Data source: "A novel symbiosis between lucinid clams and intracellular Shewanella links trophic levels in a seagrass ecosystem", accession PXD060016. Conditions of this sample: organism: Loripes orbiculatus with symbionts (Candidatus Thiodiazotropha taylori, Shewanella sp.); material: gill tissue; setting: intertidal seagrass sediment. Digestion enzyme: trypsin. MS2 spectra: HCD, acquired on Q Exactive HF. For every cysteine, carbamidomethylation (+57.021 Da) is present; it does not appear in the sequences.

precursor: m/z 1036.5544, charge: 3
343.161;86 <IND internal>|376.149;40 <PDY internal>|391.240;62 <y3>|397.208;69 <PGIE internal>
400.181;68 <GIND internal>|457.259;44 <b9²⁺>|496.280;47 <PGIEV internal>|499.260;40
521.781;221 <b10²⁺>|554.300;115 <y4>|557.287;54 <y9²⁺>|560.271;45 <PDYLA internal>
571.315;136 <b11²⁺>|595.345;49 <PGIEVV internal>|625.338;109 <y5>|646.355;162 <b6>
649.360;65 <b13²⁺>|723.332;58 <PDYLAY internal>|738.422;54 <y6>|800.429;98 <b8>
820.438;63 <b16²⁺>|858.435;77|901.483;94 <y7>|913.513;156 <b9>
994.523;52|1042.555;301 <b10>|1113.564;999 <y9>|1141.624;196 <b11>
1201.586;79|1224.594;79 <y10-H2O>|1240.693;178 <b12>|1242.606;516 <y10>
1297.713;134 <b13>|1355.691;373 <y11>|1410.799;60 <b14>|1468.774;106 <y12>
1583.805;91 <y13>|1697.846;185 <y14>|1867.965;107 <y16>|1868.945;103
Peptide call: AIAKDFPGIEVVGINDLLEPDYLAYMLK
How sure: 99%
Not ruled out: none in contention
Mass error: +3.6 ppm
Bonds covered: 18 of 27
Source protein: Glyceraldehyde-3-phosphate dehydrogenase (gap, A0A9E4N6D2)